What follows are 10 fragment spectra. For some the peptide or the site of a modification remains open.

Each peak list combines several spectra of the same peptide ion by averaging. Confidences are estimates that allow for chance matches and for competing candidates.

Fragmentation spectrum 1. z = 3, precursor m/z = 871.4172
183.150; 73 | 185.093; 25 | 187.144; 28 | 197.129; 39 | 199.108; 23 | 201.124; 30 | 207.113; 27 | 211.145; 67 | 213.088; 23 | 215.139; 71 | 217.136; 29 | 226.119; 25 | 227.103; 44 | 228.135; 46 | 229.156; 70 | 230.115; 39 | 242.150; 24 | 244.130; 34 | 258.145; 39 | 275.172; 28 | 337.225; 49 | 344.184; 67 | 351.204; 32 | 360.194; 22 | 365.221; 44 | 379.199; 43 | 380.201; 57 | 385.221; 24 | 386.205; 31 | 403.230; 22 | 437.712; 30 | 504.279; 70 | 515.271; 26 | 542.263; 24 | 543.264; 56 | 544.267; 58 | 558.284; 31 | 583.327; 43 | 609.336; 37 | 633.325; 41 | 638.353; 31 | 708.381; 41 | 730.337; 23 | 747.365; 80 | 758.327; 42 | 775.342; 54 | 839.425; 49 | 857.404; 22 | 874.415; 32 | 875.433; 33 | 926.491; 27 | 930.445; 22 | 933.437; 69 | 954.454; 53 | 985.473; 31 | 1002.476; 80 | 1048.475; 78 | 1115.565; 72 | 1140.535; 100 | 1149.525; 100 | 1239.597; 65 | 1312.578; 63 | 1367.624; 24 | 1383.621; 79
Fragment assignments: {"275.17": "y2 +QK", "403.23": "y3 +Q", "504.28": "y4 +T", "633.33": "y5 +E", "747.37": "y6 +N", "933.44": "y7 +W", "1048.48": "y8 +D", "1149.53": "y9 +T", "1312.58": "y10 +Y", "1383.62": "y11 +A", "258.15": "y2-NH3", "385.22": "y3-H2O", "386.21": "y3-NH3", "244.13": "y4-NH3 2+", "730.34": "y6-NH3", "758.33": "b7-H2O", "857.40": "b8-H2O"}
Sequences that fit: {"MGMDLN(+0.98)LVQLIAYTDWNETQQK": "good", "MGMDLNLVQ(+0.98)LIAYTDWNETQQK": "speculative"}
Same sequence; the site is what is uncertain.

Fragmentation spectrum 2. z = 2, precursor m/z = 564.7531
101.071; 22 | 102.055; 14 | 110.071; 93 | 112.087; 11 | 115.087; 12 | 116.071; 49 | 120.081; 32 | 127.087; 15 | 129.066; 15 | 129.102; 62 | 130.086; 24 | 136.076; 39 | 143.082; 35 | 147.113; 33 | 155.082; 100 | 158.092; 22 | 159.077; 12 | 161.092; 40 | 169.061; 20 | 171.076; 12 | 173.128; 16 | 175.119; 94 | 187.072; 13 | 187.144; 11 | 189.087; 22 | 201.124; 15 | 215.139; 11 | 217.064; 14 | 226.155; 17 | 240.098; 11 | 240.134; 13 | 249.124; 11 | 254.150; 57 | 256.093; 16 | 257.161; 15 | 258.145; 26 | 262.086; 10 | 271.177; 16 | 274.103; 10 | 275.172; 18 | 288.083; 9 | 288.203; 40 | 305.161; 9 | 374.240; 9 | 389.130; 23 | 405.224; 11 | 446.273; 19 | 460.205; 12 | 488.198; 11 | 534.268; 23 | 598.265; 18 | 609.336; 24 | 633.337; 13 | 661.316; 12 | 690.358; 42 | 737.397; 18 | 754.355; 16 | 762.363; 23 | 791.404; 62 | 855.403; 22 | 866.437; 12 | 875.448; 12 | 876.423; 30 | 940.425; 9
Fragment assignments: {"175.12": "y1 +R", "288.20": "y2 +L", "446.27": "y4 +SA", "609.34": "y5 +Y", "737.40": "y6 +Q", "866.44": "y7 +E", "158.09": "y1-NH3", "271.18": "y2-NH3", "101.07": "Q immonium", "102.06": "E immonium", "112.09": "R-NH3 immonium", "136.08": "Y immonium"}
Sequences that fit: {"M(+15.99)N(+0.98)EQYSALR": "firm"}

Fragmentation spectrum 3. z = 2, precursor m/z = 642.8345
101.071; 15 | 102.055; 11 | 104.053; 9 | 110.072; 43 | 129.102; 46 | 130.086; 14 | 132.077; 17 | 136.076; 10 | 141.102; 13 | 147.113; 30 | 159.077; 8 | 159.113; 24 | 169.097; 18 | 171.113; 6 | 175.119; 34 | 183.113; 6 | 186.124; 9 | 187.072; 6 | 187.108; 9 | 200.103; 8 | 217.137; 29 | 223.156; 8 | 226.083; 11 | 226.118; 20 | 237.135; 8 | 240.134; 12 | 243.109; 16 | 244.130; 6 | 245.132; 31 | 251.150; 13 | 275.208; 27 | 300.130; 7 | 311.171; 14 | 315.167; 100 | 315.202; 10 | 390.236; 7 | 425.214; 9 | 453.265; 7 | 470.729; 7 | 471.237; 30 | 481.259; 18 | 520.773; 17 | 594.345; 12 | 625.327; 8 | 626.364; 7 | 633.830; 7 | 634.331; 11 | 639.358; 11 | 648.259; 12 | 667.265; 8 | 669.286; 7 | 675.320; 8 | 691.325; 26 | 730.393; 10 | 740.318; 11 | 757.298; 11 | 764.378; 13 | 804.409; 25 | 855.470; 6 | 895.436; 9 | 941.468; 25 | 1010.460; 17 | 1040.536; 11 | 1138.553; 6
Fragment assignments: {"147.11": "y1 +K", "275.21": "y2 +K", "390.24": "y3 +D", "691.33": "y6 +GED", "804.41": "y7 +L", "941.47": "y8 +H", "471.24": "y8 2+", "1040.54": "y9 +V", "520.77": "y9 2+", "245.13": "b2 +ML", "481.26": "b4 +VH", "594.35": "b5 +L", "895.44": "b8 +GED", "1010.46": "b9 +D", "1138.55": "b10 +K", "129.10": "y1-H2O", "130.09": "y1-NH3", "217.14": "a2", "453.27": "a4", "633.83": "p-H2O 2+", "159.08": "int(GE-CO)", "171.11": "int(LG)", "187.07": "int(GE)", "223.16": "int(HL-CO)", "237.14": "int(VH)", "244.13": "int(DK)", "251.15": "int(HL)", "102.06": "E immonium", "104.05": "M immonium", "110.07": "H immonium"}
Sequences that fit: {"MLVHLGEDDKK": "firm"}

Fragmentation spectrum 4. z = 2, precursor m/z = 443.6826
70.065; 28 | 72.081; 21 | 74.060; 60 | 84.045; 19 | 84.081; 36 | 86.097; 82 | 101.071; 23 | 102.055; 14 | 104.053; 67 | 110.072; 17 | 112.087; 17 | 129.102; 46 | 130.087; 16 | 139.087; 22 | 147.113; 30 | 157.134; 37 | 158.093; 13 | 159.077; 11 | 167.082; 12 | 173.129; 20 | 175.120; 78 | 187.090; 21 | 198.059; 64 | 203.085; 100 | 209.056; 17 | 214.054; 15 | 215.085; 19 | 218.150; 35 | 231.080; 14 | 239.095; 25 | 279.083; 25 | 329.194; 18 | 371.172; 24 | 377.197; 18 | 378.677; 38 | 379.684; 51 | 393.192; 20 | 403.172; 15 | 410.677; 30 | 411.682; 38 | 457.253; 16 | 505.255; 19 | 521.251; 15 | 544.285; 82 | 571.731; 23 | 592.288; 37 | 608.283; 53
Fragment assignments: {"175.12": "y1 +R", "393.19": "y3 +AM(+15.99)", "521.25": "y4 +Q", "608.28": "y5 +S", "279.08": "b2 +M(+15.99)M", "158.09": "y1-NH3", "329.19": "y3-CH4SO", "457.25": "y4-CH4SO", "544.29": "y5-CH4SO", "215.09": "b2-CH4SO", "411.68": "p-CH4SO 2+", "84.05": "Q-NH3 immonium", "101.07": "Q immonium", "104.05": "M immonium", "112.09": "R-NH3 immonium"}
Sequences that fit: {"M(+15.99)MSQAM(+15.99)R": "tentative", "MM(+15.99)SQAM(+15.99)R": "tentative", "M(+15.99)M(+15.99)SQAMR": "speculative"}
Same sequence; the site is what is uncertain.

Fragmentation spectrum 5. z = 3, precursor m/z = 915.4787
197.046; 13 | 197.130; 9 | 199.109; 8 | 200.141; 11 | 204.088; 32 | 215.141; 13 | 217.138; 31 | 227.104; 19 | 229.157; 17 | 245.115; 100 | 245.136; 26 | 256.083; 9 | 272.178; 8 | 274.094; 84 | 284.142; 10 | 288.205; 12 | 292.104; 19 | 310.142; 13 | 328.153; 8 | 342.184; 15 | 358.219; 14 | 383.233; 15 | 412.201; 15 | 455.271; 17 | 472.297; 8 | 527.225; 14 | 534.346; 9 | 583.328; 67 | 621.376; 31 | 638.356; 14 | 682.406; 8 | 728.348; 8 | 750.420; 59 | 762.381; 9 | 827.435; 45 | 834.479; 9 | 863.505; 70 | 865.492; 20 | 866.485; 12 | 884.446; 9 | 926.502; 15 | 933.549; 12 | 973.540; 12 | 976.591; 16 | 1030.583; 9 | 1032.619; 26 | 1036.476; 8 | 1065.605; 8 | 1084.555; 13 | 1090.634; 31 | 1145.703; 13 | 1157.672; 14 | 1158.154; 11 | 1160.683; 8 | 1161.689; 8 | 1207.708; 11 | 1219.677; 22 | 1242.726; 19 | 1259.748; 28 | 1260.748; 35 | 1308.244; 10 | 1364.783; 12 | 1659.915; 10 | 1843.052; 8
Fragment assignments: {"288.21": "y2 +LR", "534.35": "y4 +FV", "621.38": "y5 +S", "750.42": "y6 +E", "863.51": "y7 +I", "976.59": "y8 +L", "245.14": "b2 +ML", "358.22": "b3 +I", "455.27": "b4 +P", "884.45": "b7 +WQD", "1084.56": "b9 +LS", "217.14": "a2", "310.14": "int(PET-H2O)", "328.15": "int(PET)", "412.20": "int(PWQ)", "527.23": "int(PWQD)"}
Sequences that fit: {"MLIPWQDLSPETLEN(+0.98)LIESFVLR": "good", "MLIPWQ(+0.98)DLSPETLENLIESFVLR": "speculative"}
Same sequence; the site is what is uncertain.

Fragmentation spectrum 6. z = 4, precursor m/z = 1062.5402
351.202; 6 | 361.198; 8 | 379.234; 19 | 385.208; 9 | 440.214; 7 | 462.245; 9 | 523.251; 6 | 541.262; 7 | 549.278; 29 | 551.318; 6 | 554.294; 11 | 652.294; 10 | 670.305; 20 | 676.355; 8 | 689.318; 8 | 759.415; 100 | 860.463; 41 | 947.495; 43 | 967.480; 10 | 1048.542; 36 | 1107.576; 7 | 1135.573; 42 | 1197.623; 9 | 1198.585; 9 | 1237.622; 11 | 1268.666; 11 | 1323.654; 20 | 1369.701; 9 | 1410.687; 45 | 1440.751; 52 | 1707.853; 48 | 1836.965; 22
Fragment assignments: {"361.20": "y2 +WR", "462.25": "y3 +T", "549.28": "y4 +S", "759.42": "y6 +PI", "860.46": "y7 +T", "947.50": "y8 +S", "1048.54": "y9 +T", "1135.57": "y10 +S", "1323.65": "y12 +ST", "1410.69": "y13 +S", "1707.85": "y16 +PTV", "1369.70": "b27 2+", "1197.62": "b24-NH3 2+", "385.21": "int(PTVS)"}
Sequences that fit: {"M(+15.99)LPNNKPTATTVTAPVTVPTASTTEPTVSSTSTSTPISTWR": "good"}

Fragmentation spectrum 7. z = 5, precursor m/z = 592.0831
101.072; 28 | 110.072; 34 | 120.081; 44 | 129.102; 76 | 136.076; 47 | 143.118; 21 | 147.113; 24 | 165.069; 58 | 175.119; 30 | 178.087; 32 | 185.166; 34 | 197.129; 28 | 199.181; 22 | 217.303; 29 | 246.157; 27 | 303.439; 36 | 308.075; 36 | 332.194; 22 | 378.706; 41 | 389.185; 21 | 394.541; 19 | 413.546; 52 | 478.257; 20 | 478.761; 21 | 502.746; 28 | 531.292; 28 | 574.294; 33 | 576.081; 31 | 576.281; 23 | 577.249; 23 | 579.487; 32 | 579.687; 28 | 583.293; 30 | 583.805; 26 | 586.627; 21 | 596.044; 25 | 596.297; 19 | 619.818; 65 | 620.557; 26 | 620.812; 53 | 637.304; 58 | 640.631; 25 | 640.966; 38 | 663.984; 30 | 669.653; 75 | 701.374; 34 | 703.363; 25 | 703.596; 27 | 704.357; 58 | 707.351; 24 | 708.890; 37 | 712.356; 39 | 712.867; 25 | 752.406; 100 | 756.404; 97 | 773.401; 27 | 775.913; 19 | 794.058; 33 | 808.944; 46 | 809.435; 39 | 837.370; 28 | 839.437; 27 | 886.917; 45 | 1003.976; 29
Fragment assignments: {"175.12": "y1 +R", "478.26": "y8 2+", "394.54": "y10 3+ +PE", "619.82": "y11 2+ +G", "413.55": "y11 3+", "712.36": "y13 2+ +GQ", "886.92": "y16 2+ +GYE", "637.30": "y17 3+ +H", "1003.98": "y18 2+ +P", "669.65": "y18 3+", "707.35": "y19 3+ +L", "794.06": "y21 3+ +M(+15.99)L", "308.08": "b2 +M(+15.99)C(+57.02)", "577.25": "b5 +GLV", "837.37": "b7 +M(+15.99)L", "101.07": "Q immonium", "110.07": "H immonium", "136.08": "Y immonium", "478.76": "y8 2+ isotope", "712.87": "y13 2+ isotope"}
Sequences that fit: {"M(+15.99)C(+57.02)GLVM(+15.99)LLPHGYEGQGPEHSSARLER": "good"}

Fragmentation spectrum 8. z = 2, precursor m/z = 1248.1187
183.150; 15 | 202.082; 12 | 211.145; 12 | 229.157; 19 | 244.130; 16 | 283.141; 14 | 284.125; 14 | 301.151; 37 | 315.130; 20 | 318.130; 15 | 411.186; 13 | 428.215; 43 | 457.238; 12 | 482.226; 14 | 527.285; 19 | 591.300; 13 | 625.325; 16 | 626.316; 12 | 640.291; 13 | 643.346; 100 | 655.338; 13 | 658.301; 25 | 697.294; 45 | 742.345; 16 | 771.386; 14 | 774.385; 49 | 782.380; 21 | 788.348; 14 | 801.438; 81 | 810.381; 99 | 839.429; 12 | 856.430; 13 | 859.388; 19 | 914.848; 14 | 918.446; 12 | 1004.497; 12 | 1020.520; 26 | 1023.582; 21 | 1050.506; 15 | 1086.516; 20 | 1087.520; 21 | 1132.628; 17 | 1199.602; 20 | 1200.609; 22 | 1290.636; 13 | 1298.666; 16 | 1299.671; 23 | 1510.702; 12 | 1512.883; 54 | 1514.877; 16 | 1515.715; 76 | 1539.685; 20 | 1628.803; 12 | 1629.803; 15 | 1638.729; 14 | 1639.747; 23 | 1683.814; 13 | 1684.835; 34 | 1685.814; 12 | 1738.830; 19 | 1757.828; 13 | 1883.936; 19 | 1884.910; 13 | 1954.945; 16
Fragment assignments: {"788.35": "y6", "859.39": "y7 +A", "1086.52": "y9 +NL", "1199.60": "y10 +I", "1298.67": "y11 +V", "1954.95": "y18", "428.22": "b4", "411.19": "b4-NH3", "1087.52": "y9 isotope", "1200.61": "y10 isotope", "1299.67": "y11 isotope"}
Sequences that fit: {"LNEALAAQGDN(+0.98)VVINLASDEYFK": "good"}

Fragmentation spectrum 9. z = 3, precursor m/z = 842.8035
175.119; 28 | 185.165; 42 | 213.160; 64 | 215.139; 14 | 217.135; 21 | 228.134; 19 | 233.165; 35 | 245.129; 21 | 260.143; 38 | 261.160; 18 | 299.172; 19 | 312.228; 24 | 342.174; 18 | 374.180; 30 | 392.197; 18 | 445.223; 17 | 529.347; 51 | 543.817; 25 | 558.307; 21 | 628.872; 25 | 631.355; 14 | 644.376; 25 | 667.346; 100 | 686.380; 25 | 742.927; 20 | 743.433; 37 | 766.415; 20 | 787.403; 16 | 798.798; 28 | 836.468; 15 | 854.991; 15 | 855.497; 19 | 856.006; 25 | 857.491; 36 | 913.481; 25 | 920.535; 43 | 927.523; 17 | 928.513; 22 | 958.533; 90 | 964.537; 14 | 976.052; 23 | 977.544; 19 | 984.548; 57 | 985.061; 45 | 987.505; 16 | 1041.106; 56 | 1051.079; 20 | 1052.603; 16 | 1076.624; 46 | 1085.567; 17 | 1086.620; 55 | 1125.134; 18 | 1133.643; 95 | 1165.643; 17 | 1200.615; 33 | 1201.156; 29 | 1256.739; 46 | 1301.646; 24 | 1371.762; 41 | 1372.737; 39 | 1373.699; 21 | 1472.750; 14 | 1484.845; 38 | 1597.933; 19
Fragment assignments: {"175.12": "y1 +R", "529.35": "y4 +LQI", "644.38": "y5 +D", "743.43": "y6 +V", "857.49": "y7 +N", "958.53": "y8 +T", "1086.62": "y9 +K", "543.82": "y9 2+", "1256.74": "y11 +GI", "628.87": "y11 2+", "1371.76": "y12 +D", "686.38": "y12 2+", "1484.85": "y13 +I", "742.93": "y13 2+", "1597.93": "y14 +I", "856.01": "y15 2+ +L", "920.54": "y16 2+ +E", "984.55": "y17 2+ +Q", "1041.11": "y18 2+ +L", "1076.62": "y19 2+ +A", "260.14": "b2 +MK", "976.05": "y17-NH3 2+", "1125.13": "y20-H2O 2+", "985.06": "y17 2+ isotope"}
Sequences that fit: {"MKN(+0.98)ALQELIIDGIKTNVDLQIR": "firm"}

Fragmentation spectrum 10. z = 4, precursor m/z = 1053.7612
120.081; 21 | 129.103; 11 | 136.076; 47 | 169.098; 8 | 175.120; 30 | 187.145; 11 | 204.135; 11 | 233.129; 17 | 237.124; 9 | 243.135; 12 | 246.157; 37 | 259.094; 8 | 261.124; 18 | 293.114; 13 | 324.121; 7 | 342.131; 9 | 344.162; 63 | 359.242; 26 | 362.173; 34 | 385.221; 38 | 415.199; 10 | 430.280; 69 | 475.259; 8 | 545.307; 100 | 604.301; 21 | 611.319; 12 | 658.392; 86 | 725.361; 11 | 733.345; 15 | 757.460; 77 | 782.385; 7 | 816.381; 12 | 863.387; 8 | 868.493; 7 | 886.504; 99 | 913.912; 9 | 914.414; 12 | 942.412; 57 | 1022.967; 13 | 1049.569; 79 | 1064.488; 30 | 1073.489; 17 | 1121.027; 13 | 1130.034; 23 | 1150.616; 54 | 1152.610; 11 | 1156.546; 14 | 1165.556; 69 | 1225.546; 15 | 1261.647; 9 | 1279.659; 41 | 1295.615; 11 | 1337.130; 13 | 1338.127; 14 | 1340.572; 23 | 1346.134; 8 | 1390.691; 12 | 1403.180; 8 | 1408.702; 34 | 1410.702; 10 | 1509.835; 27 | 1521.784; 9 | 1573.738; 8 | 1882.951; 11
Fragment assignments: {"175.12": "y1 +R", "246.16": "y2 +A", "359.24": "y3 +I", "430.28": "y4 +A", "545.31": "y5 +D", "658.39": "y6 +L", "757.46": "y7 +V", "886.50": "y8 +E", "1049.57": "y9 +Y", "1150.62": "y10 +T", "1279.66": "y11 +E", "1408.70": "y12 +E", "1521.78": "y13 +L", "1882.95": "y16 +PYT", "385.22": "b3 +LRD", "611.32": "b5 +PE", "725.36": "b6 +N", "782.39": "b7 +G", "942.41": "b8 +C(+57.02)", "1225.55": "b10 +PW", "1340.57": "b11 +D", "863.39": "b14 2+ +KEQ", "913.91": "b15 2+ +T", "1022.97": "b17 2+ +FA", "1073.49": "b18 2+ +T", "1130.03": "b19 2+ +I", "1165.56": "b20 2+ +A", "1295.62": "b22 2+ +PY", "1346.13": "b23 2+ +T", "868.49": "y8-H2O", "1261.65": "y11-H2O", "1390.69": "y12-H2O", "233.13": "b4-NH3 2+", "1064.49": "b18-H2O 2+", "1121.03": "b19-H2O 2+", "1156.55": "b20-H2O 2+", "1337.13": "b23-H2O 2+", "1573.74": "b27-NH3 2+", "914.41": "a8", "169.10": "int(AP)", "243.14": "int(LE)", "259.09": "int(EE)", "261.12": "int(PY)", "293.11": "int(YE)", "324.12": "int(DPE-H2O)", "342.13": "int(DPE)", "344.16": "int(PYT-H2O)", "362.17": "int(PYT)", "475.26": "int(PYTL)", "604.30": "int(PYTLE)", "733.35": "int(PYTLEE)", "120.08": "F immonium", "136.08": "Y immonium"}
Sequences that fit: {"LRDPENGC(+57.02)PWDKEQTFATIAPYTLEETYEVLDAIAR": "firm"}

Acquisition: The sample was taken from Escherichia coli. The data were collected using HCD fragmentation.